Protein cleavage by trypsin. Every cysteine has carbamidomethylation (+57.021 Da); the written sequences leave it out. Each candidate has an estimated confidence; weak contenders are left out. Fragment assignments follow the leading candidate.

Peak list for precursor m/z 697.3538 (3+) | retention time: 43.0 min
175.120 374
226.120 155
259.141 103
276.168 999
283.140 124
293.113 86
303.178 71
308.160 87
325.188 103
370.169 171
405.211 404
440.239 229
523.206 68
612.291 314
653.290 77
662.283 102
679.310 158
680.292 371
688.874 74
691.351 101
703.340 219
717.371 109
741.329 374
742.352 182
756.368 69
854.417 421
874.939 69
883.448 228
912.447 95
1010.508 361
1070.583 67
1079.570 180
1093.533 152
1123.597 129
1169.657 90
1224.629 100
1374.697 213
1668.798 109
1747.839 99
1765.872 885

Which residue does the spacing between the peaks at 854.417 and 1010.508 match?
Measured gap 156.091 versus residue mass 156.090: a match to lysine (K) with formylation.

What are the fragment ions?
175.120: y1 +R | 303.178: y3 +GA | 440.239: y4 +H | 612.291: y6 +GD | 741.329: y7 +E | 854.417: y8 +I | 1010.508: y9 +K(+27.99) | 1123.597: y10 +L | 1224.629: y11 +T | 1668.798: y15 | 1765.872: y16 +P | 883.448: y16++ | 226.120: b2 +QP | 325.188: b3 +V | 1747.839: y16-H2O | 874.939: y16-NH3++ | 308.160: b3-NH3 | 405.211: b4-NH3 | 717.371: b7-H2O | 691.351: p-H2O+++ | 283.140: internal PGQ

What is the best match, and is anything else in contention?
QPVPGQQMTLK(+27.99)IEGDHGAR
Match confidence: fairly high, 90%

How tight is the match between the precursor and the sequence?
The error is +1.0 ppm relative to the theoretical m/z of 697.3531.

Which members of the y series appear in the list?
y1, y3, y4, y6, y7, y8, y9, y10, y11, y15 and y16.

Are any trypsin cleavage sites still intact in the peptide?
It has none.

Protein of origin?
Complement C3 (C3, P01024), residues 574 to 592.